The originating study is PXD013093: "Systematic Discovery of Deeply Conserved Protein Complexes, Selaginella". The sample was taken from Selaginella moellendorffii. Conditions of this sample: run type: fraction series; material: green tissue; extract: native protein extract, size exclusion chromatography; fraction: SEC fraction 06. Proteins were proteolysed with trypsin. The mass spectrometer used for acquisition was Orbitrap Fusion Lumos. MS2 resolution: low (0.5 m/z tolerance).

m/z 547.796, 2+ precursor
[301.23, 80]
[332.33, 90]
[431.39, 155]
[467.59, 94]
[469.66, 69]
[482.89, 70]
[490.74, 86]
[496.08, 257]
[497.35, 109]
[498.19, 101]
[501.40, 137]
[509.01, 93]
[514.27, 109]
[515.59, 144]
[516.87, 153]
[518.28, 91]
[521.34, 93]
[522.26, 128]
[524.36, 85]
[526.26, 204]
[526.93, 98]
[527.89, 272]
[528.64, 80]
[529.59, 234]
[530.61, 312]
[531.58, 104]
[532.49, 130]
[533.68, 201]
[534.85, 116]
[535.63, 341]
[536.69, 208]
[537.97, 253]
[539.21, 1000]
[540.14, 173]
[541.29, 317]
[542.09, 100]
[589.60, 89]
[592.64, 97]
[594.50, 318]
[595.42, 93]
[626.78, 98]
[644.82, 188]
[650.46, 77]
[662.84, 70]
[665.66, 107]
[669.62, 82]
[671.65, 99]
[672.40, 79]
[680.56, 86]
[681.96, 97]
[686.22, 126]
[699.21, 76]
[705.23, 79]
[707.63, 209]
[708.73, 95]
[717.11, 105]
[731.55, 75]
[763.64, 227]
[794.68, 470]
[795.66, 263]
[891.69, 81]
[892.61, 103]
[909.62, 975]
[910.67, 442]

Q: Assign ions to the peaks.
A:
332.33  y3 +QGK
431.39  y4 +V
594.50  y5 +Y
707.63  y6 +L
794.68  y7 +S
909.62  y8 +D
301.23  b3 +GKD
501.40  b5 +SL
763.64  b7 +YV
891.69  b8 +Q
892.61  y8-NH3
539.21  parent-H2O^2
595.42  y5 M+1
708.73  y6 M+1
795.66  y7 M+1
910.67  y8 M+1

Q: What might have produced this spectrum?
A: GKDSLYVQGK [99%]

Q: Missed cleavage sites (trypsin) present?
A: The number of missed sites is 1: after K2.

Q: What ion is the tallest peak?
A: mz=539.21; ion=parent-H2O^2; description=the whole peptide after loss of water